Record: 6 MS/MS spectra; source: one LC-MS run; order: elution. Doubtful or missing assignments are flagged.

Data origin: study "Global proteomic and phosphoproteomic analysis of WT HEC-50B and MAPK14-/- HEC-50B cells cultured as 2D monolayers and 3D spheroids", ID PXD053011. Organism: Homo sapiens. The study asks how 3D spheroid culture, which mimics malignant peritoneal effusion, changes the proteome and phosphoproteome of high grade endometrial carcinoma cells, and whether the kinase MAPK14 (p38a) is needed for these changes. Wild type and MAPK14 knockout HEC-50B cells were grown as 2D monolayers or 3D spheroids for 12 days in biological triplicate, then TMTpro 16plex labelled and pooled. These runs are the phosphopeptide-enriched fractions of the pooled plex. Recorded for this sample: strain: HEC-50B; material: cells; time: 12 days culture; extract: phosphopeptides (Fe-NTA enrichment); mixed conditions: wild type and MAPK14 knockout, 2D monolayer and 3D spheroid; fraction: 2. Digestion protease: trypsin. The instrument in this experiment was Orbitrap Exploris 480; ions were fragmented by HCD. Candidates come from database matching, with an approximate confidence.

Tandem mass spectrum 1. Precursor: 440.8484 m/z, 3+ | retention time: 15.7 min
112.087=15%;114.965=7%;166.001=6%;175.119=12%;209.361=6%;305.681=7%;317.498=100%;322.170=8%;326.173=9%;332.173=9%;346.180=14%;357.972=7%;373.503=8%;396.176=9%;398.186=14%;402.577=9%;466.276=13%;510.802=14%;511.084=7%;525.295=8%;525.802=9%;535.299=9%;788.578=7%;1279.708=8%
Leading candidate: not identified

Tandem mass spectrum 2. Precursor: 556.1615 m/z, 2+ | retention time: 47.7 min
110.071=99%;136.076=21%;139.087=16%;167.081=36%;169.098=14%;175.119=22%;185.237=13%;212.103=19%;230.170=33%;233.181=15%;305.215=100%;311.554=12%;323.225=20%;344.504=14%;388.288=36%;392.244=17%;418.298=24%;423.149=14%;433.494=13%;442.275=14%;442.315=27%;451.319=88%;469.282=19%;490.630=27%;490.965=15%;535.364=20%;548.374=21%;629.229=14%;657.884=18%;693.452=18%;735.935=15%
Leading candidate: not identified

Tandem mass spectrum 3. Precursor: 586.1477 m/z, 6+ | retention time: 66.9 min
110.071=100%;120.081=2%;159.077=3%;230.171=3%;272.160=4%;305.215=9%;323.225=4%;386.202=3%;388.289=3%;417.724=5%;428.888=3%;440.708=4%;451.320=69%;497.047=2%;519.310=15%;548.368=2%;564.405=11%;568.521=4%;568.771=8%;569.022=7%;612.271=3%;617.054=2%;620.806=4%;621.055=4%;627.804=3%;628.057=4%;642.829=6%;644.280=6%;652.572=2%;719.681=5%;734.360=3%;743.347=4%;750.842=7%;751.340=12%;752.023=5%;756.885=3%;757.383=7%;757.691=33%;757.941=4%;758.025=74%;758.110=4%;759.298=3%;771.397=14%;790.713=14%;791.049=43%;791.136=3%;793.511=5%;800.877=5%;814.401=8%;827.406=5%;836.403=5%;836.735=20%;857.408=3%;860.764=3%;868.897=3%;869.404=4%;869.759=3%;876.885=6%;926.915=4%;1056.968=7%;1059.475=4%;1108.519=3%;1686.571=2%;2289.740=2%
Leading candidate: [+304.2071]-VDHDERLDLDDGRWEDVHVITGALK[+304.2071]
Confidence in the match: 90%
Other possibilities: none in contention
Modifications: a TMTpro tag on the N-terminus and a TMTpro tag on K25 | Mass error: +2.1 ppm | Matched intensity: 60% | From protein: Rho GTPase-activating protein 27 (ARHGAP27, Q6ZUM4) | Protein positions: 748-772
Explained peaks:
immonium H	110.071
b16 3+ M+1	758.025
y1	451.320
b16 3+	757.691
b2	519.310
b4	771.397
b17 3+	790.713
y2	564.405
cleaved tag	305.215
b11 2+	814.401
b8 2+	642.829
b18 3+	836.403
y5	793.511
int. ITG	272.160
int. TG	159.077
b10 2+	756.885
b8 3+	428.888
b4 2+	386.202

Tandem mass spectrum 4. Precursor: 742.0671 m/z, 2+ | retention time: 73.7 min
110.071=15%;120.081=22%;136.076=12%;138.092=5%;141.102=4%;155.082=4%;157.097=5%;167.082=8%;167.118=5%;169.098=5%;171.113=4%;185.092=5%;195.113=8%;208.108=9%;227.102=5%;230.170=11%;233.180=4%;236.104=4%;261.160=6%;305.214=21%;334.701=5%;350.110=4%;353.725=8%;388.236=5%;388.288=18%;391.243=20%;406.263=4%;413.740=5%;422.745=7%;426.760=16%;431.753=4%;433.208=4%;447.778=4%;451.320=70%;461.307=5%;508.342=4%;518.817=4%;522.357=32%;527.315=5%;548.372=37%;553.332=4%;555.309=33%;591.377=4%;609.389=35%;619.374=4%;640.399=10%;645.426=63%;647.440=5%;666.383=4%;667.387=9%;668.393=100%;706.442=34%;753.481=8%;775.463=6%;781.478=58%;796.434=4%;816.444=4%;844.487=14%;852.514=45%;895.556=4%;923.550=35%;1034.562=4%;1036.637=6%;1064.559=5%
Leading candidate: no peptide assigned

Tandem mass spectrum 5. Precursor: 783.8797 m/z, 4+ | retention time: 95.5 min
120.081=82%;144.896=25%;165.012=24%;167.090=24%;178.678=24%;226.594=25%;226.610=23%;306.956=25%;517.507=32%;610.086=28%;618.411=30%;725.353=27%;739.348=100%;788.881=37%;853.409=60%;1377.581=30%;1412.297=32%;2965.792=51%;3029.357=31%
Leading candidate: no confident match

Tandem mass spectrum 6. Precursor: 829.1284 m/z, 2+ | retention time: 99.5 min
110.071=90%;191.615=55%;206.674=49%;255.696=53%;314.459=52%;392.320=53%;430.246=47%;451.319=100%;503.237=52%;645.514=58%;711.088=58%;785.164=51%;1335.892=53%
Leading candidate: not identified